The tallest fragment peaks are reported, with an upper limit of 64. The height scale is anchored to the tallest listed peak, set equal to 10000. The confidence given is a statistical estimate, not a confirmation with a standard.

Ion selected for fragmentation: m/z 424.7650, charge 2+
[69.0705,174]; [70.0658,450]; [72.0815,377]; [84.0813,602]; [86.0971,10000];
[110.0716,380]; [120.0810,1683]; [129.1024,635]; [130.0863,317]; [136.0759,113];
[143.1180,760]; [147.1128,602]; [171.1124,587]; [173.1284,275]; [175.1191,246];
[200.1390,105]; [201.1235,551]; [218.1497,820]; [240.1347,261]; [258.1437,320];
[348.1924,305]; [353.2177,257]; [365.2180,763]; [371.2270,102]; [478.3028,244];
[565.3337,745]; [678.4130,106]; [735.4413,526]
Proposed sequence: LGISLFAK
Est. probability: 0.99
PTMs: none | Mass error: -1.5 ppm | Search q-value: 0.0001 | Residues whose order the peaks leave open: none
Peak assignments:
immonium K-NH3: 84.0813
immonium L/I: 86.0971
immonium F: 120.0810
y1-H2O+: 129.1024
y1-NH3+: 130.0863
a2+: 143.1180
y1+: 147.1128
b2+: 171.1124
y2-H2O+: 200.1390
y2-NH3+: 201.1235
y2+: 218.1497
int. GIS-H2O: 240.1347
int. GIS: 258.1437
y3-NH3+: 348.1924
b4-H2O+: 353.2177
y3+: 365.2180
b4+: 371.2270
y4+: 478.3028
y5+: 565.3337
y6+: 678.4130
y7+: 735.4413

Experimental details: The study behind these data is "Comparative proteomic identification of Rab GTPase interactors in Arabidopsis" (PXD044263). Origin (species): Arabidopsis thaliana. Sample details: strain: Col-0; material: roots; treatment: naphthyl acetic acid; dose: 5 µM; time: 3 days after treatment (17 days growth); medium: 0.3x Murashige and Skoog, 1% sucrose, liquid; extract: anti-GFP co-immunoprecipitation of crosslinked microsomes. Enzyme used for proteolysis: trypsin. Measurements were performed with Q Exactive as the instrument.